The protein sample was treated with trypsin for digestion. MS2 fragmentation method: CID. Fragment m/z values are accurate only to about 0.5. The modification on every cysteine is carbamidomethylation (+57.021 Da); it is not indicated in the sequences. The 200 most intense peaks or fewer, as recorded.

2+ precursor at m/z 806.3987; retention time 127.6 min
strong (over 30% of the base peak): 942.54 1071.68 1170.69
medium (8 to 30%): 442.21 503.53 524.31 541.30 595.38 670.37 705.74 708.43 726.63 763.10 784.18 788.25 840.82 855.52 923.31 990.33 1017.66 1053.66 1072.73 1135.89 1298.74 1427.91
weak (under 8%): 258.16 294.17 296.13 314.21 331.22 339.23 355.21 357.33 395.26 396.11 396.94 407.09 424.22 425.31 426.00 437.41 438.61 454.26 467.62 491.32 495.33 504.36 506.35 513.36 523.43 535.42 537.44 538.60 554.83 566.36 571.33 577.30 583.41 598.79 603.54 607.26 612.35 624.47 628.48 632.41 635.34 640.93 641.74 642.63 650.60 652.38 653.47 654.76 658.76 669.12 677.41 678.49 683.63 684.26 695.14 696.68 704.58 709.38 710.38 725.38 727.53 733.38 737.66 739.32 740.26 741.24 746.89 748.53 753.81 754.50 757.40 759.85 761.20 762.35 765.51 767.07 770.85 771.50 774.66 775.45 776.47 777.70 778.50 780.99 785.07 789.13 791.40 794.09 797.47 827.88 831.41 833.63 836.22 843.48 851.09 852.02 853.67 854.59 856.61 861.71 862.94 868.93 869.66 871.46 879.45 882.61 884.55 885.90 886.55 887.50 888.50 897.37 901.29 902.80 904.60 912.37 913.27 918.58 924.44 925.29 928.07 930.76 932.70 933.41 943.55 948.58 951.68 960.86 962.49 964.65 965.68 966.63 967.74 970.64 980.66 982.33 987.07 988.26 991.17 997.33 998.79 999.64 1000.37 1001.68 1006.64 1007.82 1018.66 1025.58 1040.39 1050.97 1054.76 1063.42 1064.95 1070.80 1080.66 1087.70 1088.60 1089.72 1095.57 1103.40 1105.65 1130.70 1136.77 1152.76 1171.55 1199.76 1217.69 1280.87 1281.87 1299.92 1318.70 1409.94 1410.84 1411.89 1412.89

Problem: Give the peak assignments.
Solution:
296.13  b3-H2O
314.21  b3
395.26  y3
424.22  b4-H2O
442.21  b4
506.35  y4-H2O
513.36  a5
524.31  y4 or b5-NH3
541.30  b5
595.38  y5
652.38  b6-H2O
670.37  b6
708.43  y6
709.38  y6 isotope
757.40  b7
763.10  y13++
855.52  y7
856.61  y7 isotope
886.55  b8-H2O
942.54  y8
943.55  y8 isotope
1017.66  b9
1018.66  b9 isotope
1053.66  y9-H2O
1054.76  y9-H2O isotope
1071.68  y9
1072.73  y9 isotope
1088.60  b10
1089.72  b10 isotope
1170.69  y10
1171.55  y10 isotope
1217.69  b11
1298.74  y11
1299.92  y11 isotope
1427.91  y12

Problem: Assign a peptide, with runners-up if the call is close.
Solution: SPEQVESFLAETFK 0.99

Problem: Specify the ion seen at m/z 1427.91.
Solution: The peak at m/z 1427.91 is the ion y12, which here means the last 12 residues (EQVESFLAETFK), charge 1+.

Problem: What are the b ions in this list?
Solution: b3, b4, b5, b6, b7, b9, b10 and b11.